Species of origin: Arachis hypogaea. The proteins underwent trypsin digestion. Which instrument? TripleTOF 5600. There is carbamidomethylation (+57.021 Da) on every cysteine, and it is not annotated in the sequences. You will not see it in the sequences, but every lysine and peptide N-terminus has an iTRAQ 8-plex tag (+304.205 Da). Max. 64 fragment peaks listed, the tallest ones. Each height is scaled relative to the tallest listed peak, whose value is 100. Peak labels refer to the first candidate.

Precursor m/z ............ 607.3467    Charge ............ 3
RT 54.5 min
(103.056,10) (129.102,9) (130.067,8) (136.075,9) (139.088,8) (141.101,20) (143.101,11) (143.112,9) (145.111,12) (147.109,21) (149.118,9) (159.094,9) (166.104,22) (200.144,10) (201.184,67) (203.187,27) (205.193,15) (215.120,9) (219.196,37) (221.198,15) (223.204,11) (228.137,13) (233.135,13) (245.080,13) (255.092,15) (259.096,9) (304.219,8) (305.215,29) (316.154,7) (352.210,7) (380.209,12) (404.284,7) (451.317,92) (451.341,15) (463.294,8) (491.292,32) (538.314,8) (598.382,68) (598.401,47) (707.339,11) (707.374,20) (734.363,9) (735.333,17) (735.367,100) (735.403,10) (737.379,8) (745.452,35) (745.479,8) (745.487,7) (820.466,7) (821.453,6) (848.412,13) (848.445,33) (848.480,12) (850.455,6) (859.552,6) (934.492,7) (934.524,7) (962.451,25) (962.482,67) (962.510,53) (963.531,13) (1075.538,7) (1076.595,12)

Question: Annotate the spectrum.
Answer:
451.32	y1 +K
598.38	y2 +F
745.45	y3 +F
491.29	b1 +W
735.37	b3 +DE
848.45	b4 +L
962.48	b5 +N
463.29	a1
707.37	a3
934.49	a5
159.09	W immonium

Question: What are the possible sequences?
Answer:
- WDELNIFFK (high)

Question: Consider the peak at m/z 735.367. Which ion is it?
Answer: What appears at m/z 735.367 is b3, namely the first 3 residues (WDE), charge 1+.

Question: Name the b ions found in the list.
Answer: b1, b3, b4 and b5.

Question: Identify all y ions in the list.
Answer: y1, y2 and y3.

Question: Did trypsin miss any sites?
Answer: No missed sites.